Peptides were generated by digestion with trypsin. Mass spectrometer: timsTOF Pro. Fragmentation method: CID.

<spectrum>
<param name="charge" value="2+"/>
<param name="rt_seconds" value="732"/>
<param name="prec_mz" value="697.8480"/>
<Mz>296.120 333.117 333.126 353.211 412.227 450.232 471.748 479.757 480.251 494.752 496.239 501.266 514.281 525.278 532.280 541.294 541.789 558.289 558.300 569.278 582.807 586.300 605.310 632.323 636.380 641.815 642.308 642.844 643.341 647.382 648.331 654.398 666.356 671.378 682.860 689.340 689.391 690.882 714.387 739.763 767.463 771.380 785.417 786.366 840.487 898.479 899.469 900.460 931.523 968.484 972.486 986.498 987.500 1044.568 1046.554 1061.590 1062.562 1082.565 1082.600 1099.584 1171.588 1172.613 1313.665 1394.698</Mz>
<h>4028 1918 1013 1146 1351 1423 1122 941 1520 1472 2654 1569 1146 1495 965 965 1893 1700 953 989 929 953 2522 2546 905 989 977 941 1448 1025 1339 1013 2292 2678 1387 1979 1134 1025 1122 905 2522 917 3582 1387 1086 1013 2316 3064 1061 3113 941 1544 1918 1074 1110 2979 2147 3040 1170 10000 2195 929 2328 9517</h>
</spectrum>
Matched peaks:
  296.120 y2 +YN
  496.239 y4 +SL
  1062.562 y9
  605.310 y10++ +M(+15.99)
  333.126 b3 +ANM(+15.99)
  899.469 b8
  450.232 b8++
  986.498 b9 +S
  1099.584 b10 +L
  1044.568 y9-H2O
  968.484 b9-H2O
  1082.565 b10-NH3
  541.294 b10-H2O++
  541.789 b10-NH3++
  689.340 prec-NH3++
  1394.698 prec
  987.500 b9 M+1
Peptide matches:
  ANM(+15.99)PDKIISLYN (toss-up, 55%)
  something unlisted (toss-up, 45%)
Measured neutral mass: 1393.681 Da